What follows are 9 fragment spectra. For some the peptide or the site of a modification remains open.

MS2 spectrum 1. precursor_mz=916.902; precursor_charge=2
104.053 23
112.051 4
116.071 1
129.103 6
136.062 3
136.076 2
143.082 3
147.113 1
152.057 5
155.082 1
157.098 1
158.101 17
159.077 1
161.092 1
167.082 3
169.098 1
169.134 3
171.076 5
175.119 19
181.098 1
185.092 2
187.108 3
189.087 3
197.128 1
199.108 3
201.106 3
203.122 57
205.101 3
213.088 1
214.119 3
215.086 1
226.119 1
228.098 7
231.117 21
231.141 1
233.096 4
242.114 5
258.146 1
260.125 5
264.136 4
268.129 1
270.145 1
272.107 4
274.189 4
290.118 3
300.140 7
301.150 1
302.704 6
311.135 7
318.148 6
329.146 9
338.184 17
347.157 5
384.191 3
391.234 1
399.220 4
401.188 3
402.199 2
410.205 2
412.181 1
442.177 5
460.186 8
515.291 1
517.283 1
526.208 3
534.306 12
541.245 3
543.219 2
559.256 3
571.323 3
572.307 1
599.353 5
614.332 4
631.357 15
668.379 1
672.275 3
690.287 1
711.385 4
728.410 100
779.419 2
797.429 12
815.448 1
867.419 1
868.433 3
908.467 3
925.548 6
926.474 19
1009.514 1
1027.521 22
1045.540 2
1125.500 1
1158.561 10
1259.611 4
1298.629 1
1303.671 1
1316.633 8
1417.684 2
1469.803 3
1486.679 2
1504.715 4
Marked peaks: 175.119 [y1], 338.184 [y2], 534.306 [y4], 631.357 [y5], 728.410 [y6], 1125.500 [y9], 231.117 [b2], 318.148 [b3], 517.283 [y4-NH3], 614.332 [y5-NH3], 711.385 [y6-NH3], 797.429 [y7-H3PO4], 926.474 [y8-H3PO4], 1027.521 [y9-H3PO4], 1158.561 [y10-H3PO4], 1259.611 [y11-H3PO4], 1316.633 [y12-H3PO4], 1417.684 [y13-H3PO4], 1504.715 [y14-H3PO4], 300.140 [b3-H2O], 401.188 [b4-H2O], 559.256 [b6-H2O], 203.122 [a2], 159.077 [internal TG], 161.092 [internal ST-CO], 169.098 [internal VS-H2O], 169.134 [internal PV-CO], 171.076 [internal ST-H2O], 187.108 [internal VS], 189.087 [internal ST], 197.128 [internal PV], 205.101 [internal TM-CO], 215.086 [internal TM-H2O], 233.096 [internal TM], 242.114 [internal TGT-H2O], 260.125 [internal TGT], 272.107 [internal GTM-H2O], 290.118 [internal GTM], 347.157 [internal STGT], 391.234 [internal PPPV], 104.053 [imm(M)], 136.076 [imm(Y)]
Interpretation: MVSTGTMTES[Phospho]PPPVYR
How sure: firm
Other possibilities: -
Species: Neurospora crassa; Order not fixed by the main ion series: M1-V2, T4-M7, T8-S10, P13-V14

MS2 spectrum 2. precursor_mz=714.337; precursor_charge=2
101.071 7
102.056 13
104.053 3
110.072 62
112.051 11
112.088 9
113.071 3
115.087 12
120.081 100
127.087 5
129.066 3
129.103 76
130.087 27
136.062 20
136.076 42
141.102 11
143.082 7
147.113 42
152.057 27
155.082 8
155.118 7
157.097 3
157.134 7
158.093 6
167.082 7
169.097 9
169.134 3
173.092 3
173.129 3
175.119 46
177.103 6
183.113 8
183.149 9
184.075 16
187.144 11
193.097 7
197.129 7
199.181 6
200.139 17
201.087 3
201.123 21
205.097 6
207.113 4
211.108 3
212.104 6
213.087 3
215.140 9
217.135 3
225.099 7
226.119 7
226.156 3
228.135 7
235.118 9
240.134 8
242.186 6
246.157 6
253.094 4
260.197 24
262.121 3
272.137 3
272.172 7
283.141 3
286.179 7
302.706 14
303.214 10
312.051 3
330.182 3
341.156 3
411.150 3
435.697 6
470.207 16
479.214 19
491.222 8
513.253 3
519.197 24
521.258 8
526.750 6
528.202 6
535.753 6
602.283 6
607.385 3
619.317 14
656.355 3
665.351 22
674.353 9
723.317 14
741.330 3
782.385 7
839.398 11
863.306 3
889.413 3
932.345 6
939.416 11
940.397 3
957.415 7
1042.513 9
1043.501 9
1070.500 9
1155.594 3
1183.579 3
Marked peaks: 147.113 [y1], 260.197 [y2], 607.385 [y5], 889.413 [y7], 225.099 [b2], 411.150 [b7^2+], 528.202 [b9^2+], 129.103 [y1-H2O], 130.087 [y1-NH3], 242.186 [y2-H2O], 521.258 [b5-H2O], 723.317 [b7-H3PO4], 435.697 [b8-H3PO4^2+], 957.415 [b9-H3PO4], 479.214 [b9-H3PO4^2+], 519.197 [b9-H2O^2+], 1070.500 [b10-H3PO4], 535.753 [b10-H3PO4^2+], 1183.579 [b11-H3PO4], 665.351 [prec-H3PO4^2+], 110.072 [imm(H)], 112.088 [imm(R-NH3)], 120.081 [imm(F)]
Interpretation: HSRASS[Phospho]DFSLLK
How sure: fair
Other possibilities: HSRAS[Phospho]SDFSLLK - speculative
Species: Neurospora crassa

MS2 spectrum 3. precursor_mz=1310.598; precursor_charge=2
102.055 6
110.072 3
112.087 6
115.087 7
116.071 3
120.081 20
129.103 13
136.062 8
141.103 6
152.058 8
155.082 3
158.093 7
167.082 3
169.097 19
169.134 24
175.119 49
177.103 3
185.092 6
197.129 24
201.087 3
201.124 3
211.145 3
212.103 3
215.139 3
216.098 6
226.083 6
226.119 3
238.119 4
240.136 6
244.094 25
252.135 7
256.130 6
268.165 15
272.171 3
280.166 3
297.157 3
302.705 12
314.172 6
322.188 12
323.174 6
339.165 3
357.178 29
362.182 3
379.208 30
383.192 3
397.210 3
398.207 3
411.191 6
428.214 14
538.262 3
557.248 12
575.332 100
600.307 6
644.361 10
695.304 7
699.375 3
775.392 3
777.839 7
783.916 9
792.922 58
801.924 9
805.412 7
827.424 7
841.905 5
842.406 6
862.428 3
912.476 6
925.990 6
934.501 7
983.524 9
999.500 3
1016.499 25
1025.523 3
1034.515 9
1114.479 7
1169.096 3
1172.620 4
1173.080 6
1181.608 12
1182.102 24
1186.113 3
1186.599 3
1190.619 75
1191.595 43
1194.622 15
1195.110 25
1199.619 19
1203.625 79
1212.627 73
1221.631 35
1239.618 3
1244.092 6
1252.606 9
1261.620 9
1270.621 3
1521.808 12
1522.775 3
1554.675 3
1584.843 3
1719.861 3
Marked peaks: 175.119 [y1], 322.188 [y2], 379.208 [y3], 575.332 [y5], 1114.479 [y10], 841.905 [y15^2+], 244.094 [b2], 357.178 [b3], 428.214 [b4], 557.248 [b5], 158.093 [y1-NH3], 362.182 [y3-NH3], 644.361 [y6-H3PO4], 775.392 [y7-H3PO4], 862.428 [y8-H3PO4], 1016.499 [y10-H3PO4], 1584.843 [y15-H3PO4], 792.922 [y15-H3PO4^2+], 226.083 [b2-H2O], 339.165 [b3-H2O], 411.191 [b4-NH3], 216.098 [a2], 1261.620 [prec-H3PO4^2+], 314.172 [internal ELA], 102.055 [imm(E)], 112.087 [imm(R-NH3)], 120.081 [imm(F)], 842.406 [y15^2+ isotope]
Interpretation: NELAELTS[Phospho]PTLTRPGSMS[Phospho]PVGFR
How sure: good
Other possibilities: NELAELT[Phospho]SPTLTRPGSMS[Phospho]PVGFR - speculative
Species: Neurospora crassa; Order not fixed by the main ion series: N1-E2, L6-S8, P9-R13, P14-S18, P19-V20

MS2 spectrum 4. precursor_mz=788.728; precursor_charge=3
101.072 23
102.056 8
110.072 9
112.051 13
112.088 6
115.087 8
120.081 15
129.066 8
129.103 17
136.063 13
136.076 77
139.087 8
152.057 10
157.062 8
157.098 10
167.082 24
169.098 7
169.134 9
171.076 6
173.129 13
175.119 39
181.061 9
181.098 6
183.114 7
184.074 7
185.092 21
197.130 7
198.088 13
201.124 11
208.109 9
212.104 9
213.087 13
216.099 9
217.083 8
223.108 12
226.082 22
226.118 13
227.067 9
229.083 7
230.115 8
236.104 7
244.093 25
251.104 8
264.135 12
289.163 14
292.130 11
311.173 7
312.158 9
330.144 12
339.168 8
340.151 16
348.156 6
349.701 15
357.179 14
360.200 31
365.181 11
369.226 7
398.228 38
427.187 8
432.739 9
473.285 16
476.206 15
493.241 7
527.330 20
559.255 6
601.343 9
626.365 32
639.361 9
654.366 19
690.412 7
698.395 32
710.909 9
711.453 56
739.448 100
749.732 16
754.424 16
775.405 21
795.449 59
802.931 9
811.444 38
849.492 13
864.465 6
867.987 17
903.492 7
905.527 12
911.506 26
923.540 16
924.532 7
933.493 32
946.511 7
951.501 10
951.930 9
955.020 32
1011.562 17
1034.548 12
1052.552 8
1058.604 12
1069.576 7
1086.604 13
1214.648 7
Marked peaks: 175.119 [y1], 289.163 [y2], 360.200 [y3], 473.285 [y4], 601.343 [y5], 698.395 [y6], 349.701 [y6^2+], 795.449 [y7], 398.228 [y7^2+], 626.365 [b6], 739.448 [b7], 923.540 [b9], 1086.604 [b10], 1214.648 [b11], 864.465 [y8-H3PO4], 432.739 [y8-H3PO4^2+], 951.501 [y9-H3PO4], 1052.552 [y10-H3PO4], 905.527 [b9-H2O], 1069.576 [b10-NH3], 711.453 [a7], 1058.604 [a10], 330.144 [internal PSY-H2O], 348.156 [internal PSY], 101.072 [imm(Q)], 112.088 [imm(R-NH3)], 136.076 [imm(Y)]
Interpretation: RPLSTAIPSYQTSS[Phospho]PPQIANR
How sure: good
Other possibilities: -
Species: Neurospora crassa; Order not fixed by the main ion series: R1-A6, P8-S9, T12-S14

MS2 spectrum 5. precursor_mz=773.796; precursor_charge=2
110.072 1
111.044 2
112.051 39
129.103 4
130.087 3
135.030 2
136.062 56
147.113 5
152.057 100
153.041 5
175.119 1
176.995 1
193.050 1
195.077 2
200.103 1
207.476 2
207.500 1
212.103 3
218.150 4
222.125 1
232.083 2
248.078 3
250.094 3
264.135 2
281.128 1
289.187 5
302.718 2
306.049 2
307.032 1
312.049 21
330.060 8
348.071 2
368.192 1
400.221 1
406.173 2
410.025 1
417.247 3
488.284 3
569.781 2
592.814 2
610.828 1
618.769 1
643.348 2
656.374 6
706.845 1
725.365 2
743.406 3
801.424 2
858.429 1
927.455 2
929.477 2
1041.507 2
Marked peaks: 147.113 [y1], 218.150 [y2], 289.187 [y3], 417.247 [y4], 488.284 [y5], 656.374 [y7], 743.406 [y8], 858.429 [y9], 618.769 [y12^2+], 129.103 [y1-H2O], 130.087 [y1-NH3], 400.221 [y4-NH3], 927.455 [y10-H3PO4], 1041.507 [y11-H3PO4], 569.781 [y12-H3PO4^2+]
Interpretation: [Acetyl]-ST[Phospho]PNS[Phospho]DSPAAQAAK
How sure: tentative
Other possibilities: [Acetyl]-S[Phospho]TPNS[Phospho]DSPAAQAAK - speculative
Species: Neurospora crassa

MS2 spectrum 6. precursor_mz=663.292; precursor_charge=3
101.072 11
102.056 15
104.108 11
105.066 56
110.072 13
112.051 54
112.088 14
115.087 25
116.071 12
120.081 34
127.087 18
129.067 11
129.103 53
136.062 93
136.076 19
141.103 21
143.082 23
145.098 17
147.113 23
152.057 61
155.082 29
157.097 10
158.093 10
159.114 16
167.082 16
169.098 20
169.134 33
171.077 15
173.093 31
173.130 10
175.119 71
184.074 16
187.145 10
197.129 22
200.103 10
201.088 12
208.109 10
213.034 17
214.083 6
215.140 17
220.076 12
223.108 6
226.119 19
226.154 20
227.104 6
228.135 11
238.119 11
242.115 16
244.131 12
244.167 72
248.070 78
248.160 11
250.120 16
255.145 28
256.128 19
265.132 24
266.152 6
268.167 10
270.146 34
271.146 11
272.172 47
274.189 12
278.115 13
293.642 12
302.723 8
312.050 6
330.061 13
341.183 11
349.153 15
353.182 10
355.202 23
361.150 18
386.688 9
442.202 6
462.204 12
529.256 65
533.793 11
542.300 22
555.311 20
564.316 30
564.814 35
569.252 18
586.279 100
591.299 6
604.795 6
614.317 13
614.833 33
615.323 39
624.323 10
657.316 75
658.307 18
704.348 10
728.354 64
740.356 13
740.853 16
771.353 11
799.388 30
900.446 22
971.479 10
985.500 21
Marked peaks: 175.119 [y1], 272.172 [y2], 529.256 [y4], 265.132 [y4^2+], 586.279 [y5], 293.642 [y5^2+], 657.316 [y6], 728.354 [y7], 799.388 [y8], 900.446 [y9], 971.479 [y10], 248.070 [b2], 361.150 [b3], 462.204 [b4], 158.093 [y1-NH3], 255.145 [y2-NH3], 569.252 [y5-NH3], 220.076 [a2], 200.103 [internal AAG], 226.119 [internal AGP], 244.131 [internal ATA], 112.088 [imm(R-NH3)]
Interpretation: SC[Carbamidomethyl]LTSSS[Phospho]ITATAAAGPC[Carbamidomethyl]PR
How sure: speculative
Other possibilities: SC[Carbamidomethyl]LTS[Phospho]SSITATAAAGPC[Carbamidomethyl]PR - speculative; SC[Carbamidomethyl]LTSSSIT[Phospho]ATAAAGPC[Carbamidomethyl]PR - speculative; SC[Carbamidomethyl]LTSS[Phospho]SITATAAAGPC[Carbamidomethyl]PR - speculative
Species: Neurospora crassa

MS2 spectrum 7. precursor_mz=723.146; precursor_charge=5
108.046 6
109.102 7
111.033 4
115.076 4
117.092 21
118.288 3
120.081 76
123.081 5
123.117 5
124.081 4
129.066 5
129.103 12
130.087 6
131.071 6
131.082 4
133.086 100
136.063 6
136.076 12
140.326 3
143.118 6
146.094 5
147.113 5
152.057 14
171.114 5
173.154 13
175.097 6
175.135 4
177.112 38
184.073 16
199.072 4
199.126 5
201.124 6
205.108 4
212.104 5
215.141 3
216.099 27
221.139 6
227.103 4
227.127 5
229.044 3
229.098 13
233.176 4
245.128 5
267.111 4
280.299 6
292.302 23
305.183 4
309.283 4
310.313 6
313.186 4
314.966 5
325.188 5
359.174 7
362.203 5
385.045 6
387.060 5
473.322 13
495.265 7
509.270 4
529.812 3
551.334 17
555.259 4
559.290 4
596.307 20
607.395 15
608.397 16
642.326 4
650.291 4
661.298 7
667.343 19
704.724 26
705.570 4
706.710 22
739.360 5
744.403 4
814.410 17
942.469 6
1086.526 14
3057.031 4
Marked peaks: 147.113 [y1], 305.183 [y3], 362.203 [y4], 509.270 [y5], 596.307 [y6], 667.343 [y7], 814.410 [y8], 942.469 [y10], 1086.526 [y12], 216.099 [b2], 661.298 [b6], 129.103 [y1-H2O], 130.087 [y1-NH3], 201.124 [y2-NH3], 199.072 [b2-NH3], 212.104 [internal PGG], 325.188 [internal PGGL], 359.174 [internal NPF], 559.290 [internal PFNSI], 120.081 [imm(F)]
Interpretation: TNPFNSITT[Phospho]PGGLVSPTAGASSAFGLGSGAFASFGSAK
How sure: speculative
Other possibilities: TNPFNSITTPGGLVS[Phospho]PTAGASSAFGLGSGAFASFGSAK - speculative; TNPFNSIT[Phospho]TPGGLVSPTAGASSAFGLGSGAFASFGSAK - speculative

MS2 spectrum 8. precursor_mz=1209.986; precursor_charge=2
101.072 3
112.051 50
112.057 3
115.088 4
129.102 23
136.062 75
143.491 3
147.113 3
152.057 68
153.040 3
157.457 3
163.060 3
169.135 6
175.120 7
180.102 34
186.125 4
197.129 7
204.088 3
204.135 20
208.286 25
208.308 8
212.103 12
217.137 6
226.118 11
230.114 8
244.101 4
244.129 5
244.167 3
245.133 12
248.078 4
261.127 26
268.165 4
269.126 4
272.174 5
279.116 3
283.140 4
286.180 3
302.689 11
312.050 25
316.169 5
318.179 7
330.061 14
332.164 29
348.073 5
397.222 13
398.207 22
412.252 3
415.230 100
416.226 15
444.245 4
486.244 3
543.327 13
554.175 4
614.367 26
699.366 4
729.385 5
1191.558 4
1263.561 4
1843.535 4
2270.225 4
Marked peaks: 147.113 [y1], 204.135 [y2], 318.179 [y3], 415.230 [y4], 543.327 [y5], 614.367 [y6], 729.385 [y7], 1263.561 [y11], 245.133 [b2], 316.169 [b3], 129.102 [y1-H2O], 186.125 [y2-H2O], 397.222 [y4-H2O], 398.207 [y4-NH3], 217.137 [a2], 226.118 [internal AAT-H2O], 244.129 [internal AAT], 269.126 [internal PNG], 101.072 [imm(Q)]
Interpretation: LMAATQEES[Phospho]DEEM[Oxidation]EDAKPNGK
How sure: fair
Other possibilities: LMAAT[Phospho]QEESDEEM[Oxidation]EDAKPNGK - speculative; LM[Oxidation]AAT[Phospho]QEESDEEMEDAKPNGK - speculative
Species: Neurospora crassa

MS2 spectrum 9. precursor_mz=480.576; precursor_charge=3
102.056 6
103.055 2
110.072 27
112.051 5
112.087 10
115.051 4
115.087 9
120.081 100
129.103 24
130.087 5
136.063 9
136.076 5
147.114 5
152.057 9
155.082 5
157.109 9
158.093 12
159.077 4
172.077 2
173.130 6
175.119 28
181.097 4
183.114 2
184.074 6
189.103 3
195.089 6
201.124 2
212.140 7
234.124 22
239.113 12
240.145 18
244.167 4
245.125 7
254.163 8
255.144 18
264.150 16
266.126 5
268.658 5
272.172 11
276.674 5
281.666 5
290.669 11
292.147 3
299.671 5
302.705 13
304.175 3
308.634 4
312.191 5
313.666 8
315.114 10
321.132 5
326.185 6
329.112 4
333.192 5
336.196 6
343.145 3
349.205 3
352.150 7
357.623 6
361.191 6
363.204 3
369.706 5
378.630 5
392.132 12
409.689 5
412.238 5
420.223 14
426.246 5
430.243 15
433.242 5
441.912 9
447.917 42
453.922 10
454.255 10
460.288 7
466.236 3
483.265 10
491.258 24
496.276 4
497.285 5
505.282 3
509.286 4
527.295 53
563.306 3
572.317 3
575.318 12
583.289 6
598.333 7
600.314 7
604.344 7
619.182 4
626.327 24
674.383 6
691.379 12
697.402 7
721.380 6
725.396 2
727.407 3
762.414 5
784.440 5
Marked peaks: 175.119 [y1], 333.192 [y3], 420.223 [y4], 491.258 [y5], 604.344 [y6], 691.379 [y7], 762.414 [y8], 157.109 [b2^2+], 158.093 [y1-NH3], 245.125 [y2-NH3], 240.145 [b4-H3PO4^2+], 290.669 [b5-H3PO4^2+], 326.185 [b6-H3PO4^2+], 369.706 [b7-H3PO4^2+], 409.689 [b7-H2O^2+], 426.246 [b8-H3PO4^2+], 466.236 [b8-H2O^2+], 505.282 [b10-H3PO4^2+], 447.917 [prec-H3PO4^3+], 112.087 [imm(R-NH3)]
Interpretation: RRPS[Phospho]TASIASASR
How sure: good
Other possibilities: RRPST[Phospho]ASIASASR - speculative
Species: Neurospora crassa; Order not fixed by the main ion series: P3-T5, A11-S12

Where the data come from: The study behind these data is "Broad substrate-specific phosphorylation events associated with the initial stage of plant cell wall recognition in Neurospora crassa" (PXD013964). This sample is of Neurospora crassa origin. Peptides were produced with trypsin as the protease. Recorded on Q Exactive.